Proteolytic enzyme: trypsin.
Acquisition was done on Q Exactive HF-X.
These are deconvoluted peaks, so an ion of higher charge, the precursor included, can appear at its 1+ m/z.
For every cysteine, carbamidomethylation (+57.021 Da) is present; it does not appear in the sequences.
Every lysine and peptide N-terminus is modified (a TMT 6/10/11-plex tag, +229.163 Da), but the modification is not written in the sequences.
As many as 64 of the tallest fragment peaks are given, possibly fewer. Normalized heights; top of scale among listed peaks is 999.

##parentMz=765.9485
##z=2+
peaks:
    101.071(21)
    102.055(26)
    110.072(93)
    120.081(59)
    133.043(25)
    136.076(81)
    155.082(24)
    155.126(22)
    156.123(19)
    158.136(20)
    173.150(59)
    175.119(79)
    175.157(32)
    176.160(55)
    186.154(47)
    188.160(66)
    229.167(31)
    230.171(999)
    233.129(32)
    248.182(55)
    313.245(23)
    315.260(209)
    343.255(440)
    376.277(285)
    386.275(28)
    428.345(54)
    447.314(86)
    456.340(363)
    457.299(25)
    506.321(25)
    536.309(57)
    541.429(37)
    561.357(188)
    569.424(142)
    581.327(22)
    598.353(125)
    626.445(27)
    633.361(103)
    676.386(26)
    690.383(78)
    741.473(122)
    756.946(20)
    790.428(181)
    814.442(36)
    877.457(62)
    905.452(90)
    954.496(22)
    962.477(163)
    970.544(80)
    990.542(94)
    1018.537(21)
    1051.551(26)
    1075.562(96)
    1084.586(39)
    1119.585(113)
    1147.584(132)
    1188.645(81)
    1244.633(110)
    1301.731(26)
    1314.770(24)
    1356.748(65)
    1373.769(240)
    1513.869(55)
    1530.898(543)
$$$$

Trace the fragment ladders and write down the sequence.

The uncharged mass of the precursor at m/z 765.9485 (2+) is 1529.882 Da.

For the y series, read from the C-terminus and start from water plus a proton (19.018):
y1 376.277: +357.259 = K(+229.16)
y2 447.314: +71.037 = A
y3 561.357: +114.043 = N
y4 676.386: +115.029 = D
y5 790.428: +114.042 = N
y6 905.452: +115.024 = D
y7 962.477: +57.025 = G
y8 1075.562: +113.085 = L/I
y9 1188.645: +113.083 = L/I
Remaining mass between the last y ion and MH+: 342.24 = L/I with the terminal +229.16

b ladder (N-terminus first), start = proton (1.007):
b1 343.255: +342.248 = L/I with the terminal +229.16
b2 456.340: +113.085 = L/I
b3 569.424: +113.084 = L/I
b4 626.445: +57.021 = G
b5 741.473: +115.028 = D
b7 970.544: +229.071 = possibly D + N
b8 1084.586: +114.042 = N
Remainder from the last b ion to MH+ minus water: 428.29 = possibly A + K(+229.16)

Result: LLIGDNDNAK, 1529.882 Da (calculated). The mass differences alone cannot distinguish L from I.

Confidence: 99%
Peak assignments: {"230.171": "tag ion", "1530.898": "precursor", "343.255": "b1", "456.340": "b2", "376.277": "y1", "315.260": "a1", "561.357": "y3", "790.428": "y5", "962.477": "y7", "569.424": "b3", "741.473": "b5", "1075.562": "y8", "905.452": "y6", "447.314": "y2", "1188.645": "y9", "970.544": "b7", "428.345": "a2", "1084.586": "b8", "541.429": "a3", "626.445": "b4", "676.386": "y4", "756.946": "precursor-H2O^2"}